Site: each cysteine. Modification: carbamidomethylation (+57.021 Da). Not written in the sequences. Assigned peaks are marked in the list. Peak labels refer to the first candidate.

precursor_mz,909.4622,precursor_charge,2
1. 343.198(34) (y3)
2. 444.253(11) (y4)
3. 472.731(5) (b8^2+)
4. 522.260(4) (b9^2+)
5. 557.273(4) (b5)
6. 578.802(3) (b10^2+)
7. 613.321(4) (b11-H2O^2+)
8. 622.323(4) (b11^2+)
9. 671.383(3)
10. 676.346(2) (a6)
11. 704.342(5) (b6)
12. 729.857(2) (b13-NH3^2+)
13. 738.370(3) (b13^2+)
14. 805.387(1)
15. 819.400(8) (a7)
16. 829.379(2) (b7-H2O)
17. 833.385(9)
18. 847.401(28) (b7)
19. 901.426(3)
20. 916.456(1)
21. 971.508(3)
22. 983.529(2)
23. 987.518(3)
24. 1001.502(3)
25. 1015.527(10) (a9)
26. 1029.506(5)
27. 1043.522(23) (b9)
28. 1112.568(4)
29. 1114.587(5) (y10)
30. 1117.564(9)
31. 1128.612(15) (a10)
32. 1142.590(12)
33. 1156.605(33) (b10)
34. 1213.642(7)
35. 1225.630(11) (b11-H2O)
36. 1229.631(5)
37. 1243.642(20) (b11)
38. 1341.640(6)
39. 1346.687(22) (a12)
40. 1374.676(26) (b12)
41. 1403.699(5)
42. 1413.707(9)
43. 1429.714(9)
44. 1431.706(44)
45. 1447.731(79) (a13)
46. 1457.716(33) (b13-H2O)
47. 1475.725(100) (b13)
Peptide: GIDRDFE(+14.02)PVLSMTPLN
Estimated confidence: 90%
Lower-ranked matches: none close
Mods: methylation on E7; Formula: C80H128N20O26S; Intensity explained: 78%; Bonds covered: 9 of 15; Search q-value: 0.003; Protein: Photosystem II CP43 reaction center protein (psbC, P56778); Organism: Arabidopsis thaliana; Precursor neutral mass: 1816.910 Da

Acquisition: The sample under study is from Arabidopsis thaliana. The study asks how loss of ABC1 atypical kinases changes the protein composition of chloroplast plastoglobules and thylakoids in Arabidopsis. Wild type and null mutants abc1k1, abc1k3 and abc1k6 were grown on soil, and plastoglobule and thylakoid proteins were separated on two gels (biological replicates). Each lane was cut into gel slices and analysed by label-free LC-MS/MS. Protein digestion was performed with trypsin. MS instrument: Q Exactive.